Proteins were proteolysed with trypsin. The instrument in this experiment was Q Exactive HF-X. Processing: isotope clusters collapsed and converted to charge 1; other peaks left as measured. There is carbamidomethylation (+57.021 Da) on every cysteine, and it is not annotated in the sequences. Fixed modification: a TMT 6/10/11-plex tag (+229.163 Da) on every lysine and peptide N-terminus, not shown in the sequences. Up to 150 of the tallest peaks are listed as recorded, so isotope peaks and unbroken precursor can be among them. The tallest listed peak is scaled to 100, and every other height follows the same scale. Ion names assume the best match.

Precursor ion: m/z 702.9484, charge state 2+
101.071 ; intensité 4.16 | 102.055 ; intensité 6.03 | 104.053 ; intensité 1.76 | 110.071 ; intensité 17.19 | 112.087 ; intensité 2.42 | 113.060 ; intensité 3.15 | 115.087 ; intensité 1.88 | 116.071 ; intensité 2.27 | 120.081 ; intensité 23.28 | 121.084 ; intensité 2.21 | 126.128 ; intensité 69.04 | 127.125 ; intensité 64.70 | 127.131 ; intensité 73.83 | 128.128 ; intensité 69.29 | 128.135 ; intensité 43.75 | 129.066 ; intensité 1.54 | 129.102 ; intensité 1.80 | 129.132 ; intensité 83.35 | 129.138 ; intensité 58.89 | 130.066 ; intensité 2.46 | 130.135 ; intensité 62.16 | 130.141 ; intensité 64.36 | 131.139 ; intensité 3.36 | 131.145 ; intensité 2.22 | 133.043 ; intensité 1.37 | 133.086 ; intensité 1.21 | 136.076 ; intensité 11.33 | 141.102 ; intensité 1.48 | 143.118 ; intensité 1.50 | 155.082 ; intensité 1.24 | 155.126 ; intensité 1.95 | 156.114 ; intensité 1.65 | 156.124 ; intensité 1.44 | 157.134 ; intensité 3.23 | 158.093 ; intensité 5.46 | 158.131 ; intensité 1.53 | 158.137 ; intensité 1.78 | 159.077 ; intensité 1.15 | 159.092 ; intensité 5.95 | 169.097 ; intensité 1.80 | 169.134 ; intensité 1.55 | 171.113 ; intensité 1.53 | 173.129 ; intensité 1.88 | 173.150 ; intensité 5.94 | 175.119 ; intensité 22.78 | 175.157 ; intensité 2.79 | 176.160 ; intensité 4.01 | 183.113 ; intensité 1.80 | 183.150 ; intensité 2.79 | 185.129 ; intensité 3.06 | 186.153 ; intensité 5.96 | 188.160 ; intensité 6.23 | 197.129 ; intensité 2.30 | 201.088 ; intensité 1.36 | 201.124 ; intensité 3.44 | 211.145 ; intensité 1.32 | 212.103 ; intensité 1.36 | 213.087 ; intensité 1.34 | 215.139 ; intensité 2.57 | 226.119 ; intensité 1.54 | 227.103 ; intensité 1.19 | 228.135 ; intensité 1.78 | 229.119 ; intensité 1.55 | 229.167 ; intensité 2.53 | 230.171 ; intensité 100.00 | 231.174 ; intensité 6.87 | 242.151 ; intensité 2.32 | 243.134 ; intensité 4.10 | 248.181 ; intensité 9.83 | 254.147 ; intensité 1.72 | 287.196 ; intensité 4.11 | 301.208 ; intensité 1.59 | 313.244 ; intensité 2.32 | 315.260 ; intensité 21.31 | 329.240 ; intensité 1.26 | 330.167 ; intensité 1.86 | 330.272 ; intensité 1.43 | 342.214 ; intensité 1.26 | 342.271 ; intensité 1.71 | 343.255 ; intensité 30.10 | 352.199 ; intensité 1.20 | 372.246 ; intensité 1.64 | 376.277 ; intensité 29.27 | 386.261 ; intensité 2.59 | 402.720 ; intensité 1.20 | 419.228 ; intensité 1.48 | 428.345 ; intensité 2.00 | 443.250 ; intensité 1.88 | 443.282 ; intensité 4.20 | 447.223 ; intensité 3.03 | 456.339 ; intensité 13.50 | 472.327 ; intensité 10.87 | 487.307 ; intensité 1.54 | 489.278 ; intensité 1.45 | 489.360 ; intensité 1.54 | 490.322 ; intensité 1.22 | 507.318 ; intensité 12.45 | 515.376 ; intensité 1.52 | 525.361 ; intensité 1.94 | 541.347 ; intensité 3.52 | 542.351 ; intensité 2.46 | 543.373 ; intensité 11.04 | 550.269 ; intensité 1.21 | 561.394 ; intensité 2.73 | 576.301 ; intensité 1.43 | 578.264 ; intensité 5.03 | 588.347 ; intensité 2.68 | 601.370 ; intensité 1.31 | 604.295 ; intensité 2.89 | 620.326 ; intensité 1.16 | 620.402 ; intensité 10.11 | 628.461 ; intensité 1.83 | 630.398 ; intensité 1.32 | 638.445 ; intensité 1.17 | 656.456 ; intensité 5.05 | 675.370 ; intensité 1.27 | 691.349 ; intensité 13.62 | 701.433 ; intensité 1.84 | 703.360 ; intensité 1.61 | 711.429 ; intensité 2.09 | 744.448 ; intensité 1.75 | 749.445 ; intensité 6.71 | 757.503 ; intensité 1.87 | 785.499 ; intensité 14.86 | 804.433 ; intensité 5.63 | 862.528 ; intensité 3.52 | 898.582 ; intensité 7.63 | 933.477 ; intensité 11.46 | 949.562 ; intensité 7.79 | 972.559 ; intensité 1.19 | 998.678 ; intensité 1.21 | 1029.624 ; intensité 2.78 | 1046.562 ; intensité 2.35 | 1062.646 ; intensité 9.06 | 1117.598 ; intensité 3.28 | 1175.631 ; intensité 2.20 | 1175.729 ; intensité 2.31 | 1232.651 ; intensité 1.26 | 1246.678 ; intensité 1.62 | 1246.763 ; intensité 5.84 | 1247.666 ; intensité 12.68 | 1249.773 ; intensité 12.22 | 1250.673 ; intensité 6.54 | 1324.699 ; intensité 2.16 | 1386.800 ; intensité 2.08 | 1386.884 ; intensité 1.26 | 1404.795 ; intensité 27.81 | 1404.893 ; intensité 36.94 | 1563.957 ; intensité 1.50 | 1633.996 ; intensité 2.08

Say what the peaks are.
376.277 is y1+, 507.318 is y2+, 620.402 is y3+, 749.445 is y4+, 862.528 is y5+, 949.562 is y6+, 1062.646 is y7+, 343.255 is b1+, 456.339 is b2+, 543.373 is b3+, 656.456 is b4+, 785.499 is b5+, 898.582 is b6+, 1029.624 is b7+, 525.361 is b3-H2O+, 638.445 is b4-H2O+, 315.260 is a1+, 428.345 is a2+, 515.376 is a3+, 628.461 is a4+, 757.503 is a5+, 1404.893 is prec+, 330.167 is SLE internal, 443.250 is LSLE internal, 102.055 is Imm-E, 104.053 is Imm-M, 230.171 is cleaved tag, 126.128 is tag reporter, 127.125 is tag reporter, 127.131 is tag reporter, 128.128 is tag reporter, 128.135 is tag reporter, 129.132 is tag reporter, 129.138 is tag reporter, 130.135 is tag reporter, 130.141 is tag reporter, 131.139 is tag reporter, 131.145 is tag reporter, 231.174 is cleaved tag M+1

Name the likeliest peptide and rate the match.
ILSLELMK
Estimated confidence: 99%

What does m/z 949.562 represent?
Ion: y6+. m/z: 949.562. Corresponds to the last 6 residues (SLELMK), charge 1+.

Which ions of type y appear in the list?
y1, y2, y3, y4, y5, y6 and y7.